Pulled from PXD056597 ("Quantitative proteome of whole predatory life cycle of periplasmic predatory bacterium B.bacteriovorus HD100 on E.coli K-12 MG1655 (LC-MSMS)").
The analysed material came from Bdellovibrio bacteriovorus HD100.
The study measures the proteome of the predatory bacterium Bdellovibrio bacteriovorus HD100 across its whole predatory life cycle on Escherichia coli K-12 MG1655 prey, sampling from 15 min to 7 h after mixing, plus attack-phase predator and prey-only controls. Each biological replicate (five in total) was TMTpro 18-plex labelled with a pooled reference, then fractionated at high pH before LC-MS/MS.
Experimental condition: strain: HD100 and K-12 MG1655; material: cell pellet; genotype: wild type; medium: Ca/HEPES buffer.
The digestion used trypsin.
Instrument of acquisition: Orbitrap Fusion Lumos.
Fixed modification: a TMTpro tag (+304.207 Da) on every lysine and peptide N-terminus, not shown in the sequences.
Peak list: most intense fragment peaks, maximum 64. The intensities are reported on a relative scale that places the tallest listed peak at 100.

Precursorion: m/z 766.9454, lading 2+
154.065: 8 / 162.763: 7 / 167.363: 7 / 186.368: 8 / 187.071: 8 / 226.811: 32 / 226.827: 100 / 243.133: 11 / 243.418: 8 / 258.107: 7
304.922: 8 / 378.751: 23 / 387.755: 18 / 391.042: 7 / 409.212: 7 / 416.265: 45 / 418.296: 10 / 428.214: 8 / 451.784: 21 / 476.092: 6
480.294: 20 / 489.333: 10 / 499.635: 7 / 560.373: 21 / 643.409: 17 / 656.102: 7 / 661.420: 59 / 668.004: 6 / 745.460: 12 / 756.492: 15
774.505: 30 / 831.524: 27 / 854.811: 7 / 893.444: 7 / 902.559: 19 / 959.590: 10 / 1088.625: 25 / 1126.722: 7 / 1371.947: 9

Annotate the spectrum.
AGE internal 258.107, b1 418.296, b2 489.333, b3 560.373, b4-H2O 643.409, b4 661.420, b5-H2O 756.492, b5 774.505, b6 831.524, b7 902.559, b8 959.590, b9 1088.625

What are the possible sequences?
{"LAATIGAGELEIA": "very strong"}

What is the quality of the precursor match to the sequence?
Calculation gives m/z 766.9464, hence an error of -1.3 ppm.

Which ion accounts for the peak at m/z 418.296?
Ion: b1. m/z: 418.296. Corresponds to the first residue (L), charge 1+.